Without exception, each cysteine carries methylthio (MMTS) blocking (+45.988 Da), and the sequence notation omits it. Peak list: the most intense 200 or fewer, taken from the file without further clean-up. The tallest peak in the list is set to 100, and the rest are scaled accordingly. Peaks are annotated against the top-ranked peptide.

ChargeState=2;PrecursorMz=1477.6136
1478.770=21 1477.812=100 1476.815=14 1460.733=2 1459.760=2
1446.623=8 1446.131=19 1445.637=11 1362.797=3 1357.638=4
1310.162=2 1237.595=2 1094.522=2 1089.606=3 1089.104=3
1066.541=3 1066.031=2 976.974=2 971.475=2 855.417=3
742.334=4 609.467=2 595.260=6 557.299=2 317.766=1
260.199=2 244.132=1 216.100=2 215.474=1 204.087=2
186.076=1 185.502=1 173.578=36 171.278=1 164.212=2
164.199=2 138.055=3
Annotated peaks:
ion	m/z
y2 +LK	260.199
y5 +GCE	595.260
y6 +F	742.334
y7 +L	855.417
y11	1357.638
y16(2+)	971.475
y18(2+) +MD	1094.522
Assignment: [Acetyl]-MEDSM[Oxidation]DMDMSPLRPQNYLFGCELK
ID confidence: 0.40
Next best: [Acetyl]-M[Oxidation]EDSMDMDMSPLRPQNYLFGCELK [0.30]; [Acetyl]-MEDSMDM[Oxidation]DMSPLRPQNYLFGCELK [0.15]; [Acetyl]-MEDSMDMDM[Oxidation]SPLRPQNYLFGCELK [0.05]
Protein: Nucleophosmin (Npm1, Q61937) | Protein positions: 1-24 | Precursor neutral mass: 2953.213 Da

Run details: The sample originates from Mus musculus. The study compares the lacrimal gland proteome of a mouse model of Sjögren's disease and aqueous-deficient dry eye with wild-type control mice. Lacrimal glands from 38-week-old male NOD-derived NOR/LtJ mice and age- and sex-matched BALB/c controls were analysed by label-free quantitative proteomics. Conditions of this sample: material: lacrimal gland; strain: BALB/c; health: healthy control; time: 38 weeks of age; extract: urea lysate, S-Trap tryptic digest. Digestion: trypsin. MS2 spectra: HCD, acquired on Orbitrap Fusion ETD.